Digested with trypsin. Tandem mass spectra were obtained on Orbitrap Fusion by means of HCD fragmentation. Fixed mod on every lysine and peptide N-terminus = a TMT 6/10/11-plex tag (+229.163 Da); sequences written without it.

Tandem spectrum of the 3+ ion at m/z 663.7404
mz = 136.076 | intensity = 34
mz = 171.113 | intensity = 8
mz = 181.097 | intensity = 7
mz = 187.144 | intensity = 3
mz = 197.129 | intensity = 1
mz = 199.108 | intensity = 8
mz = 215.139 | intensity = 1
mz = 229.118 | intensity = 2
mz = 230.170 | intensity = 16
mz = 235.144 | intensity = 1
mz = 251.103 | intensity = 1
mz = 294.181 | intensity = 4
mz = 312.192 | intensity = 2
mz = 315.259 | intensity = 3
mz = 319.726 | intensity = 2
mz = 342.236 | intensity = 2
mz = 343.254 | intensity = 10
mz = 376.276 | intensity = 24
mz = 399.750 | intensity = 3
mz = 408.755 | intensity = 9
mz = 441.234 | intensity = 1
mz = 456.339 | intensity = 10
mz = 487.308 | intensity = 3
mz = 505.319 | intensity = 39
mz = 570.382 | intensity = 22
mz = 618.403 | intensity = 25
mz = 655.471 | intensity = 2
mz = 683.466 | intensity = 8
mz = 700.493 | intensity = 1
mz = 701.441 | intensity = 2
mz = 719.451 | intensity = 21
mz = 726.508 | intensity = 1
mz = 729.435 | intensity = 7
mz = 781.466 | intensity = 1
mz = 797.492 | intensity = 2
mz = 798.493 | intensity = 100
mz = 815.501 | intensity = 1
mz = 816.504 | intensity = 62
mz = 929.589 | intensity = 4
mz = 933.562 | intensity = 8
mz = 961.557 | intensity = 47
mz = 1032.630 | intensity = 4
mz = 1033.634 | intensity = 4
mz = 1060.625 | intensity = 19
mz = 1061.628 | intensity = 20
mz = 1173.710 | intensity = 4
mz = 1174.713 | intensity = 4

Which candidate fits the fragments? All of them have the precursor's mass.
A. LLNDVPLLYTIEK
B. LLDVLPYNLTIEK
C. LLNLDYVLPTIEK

Best fit: C

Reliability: firm, 99%
Peak labels:
m/z 136.076: immonium Y
m/z 171.113: int. PT-CO
m/z 181.097: int. PT-H2O
m/z 187.144: int. TI-CO
m/z 197.129: int. TI-H2O
m/z 199.108: int. PT
m/z 215.139: int. TI
m/z 229.118: int. LD
m/z 230.170: intact tag
m/z 294.181: int. LPT-H2O
m/z 312.192: int. LPT
m/z 315.259: a1
m/z 343.254: b1
m/z 376.276: y1
m/z 399.750: y5-H2O^2
m/z 408.755: y5^2
m/z 441.234: int. PTIE
m/z 456.339: b2
m/z 487.308: y2-H2O
m/z 505.319: y2
m/z 570.382: b3
m/z 618.403: y3
m/z 655.471: a4
m/z 683.466: b4
m/z 701.441: y4-H2O
m/z 719.451: y4
m/z 781.466: b5-NH3
m/z 798.493: b5
m/z 816.504: y5
m/z 929.589: y6
m/z 933.562: a6
m/z 961.557: b6
m/z 1032.630: a7
m/z 1033.634: a7+i
m/z 1060.625: b7
m/z 1061.628: b7+i
m/z 1173.710: b8
m/z 1174.713: b8+i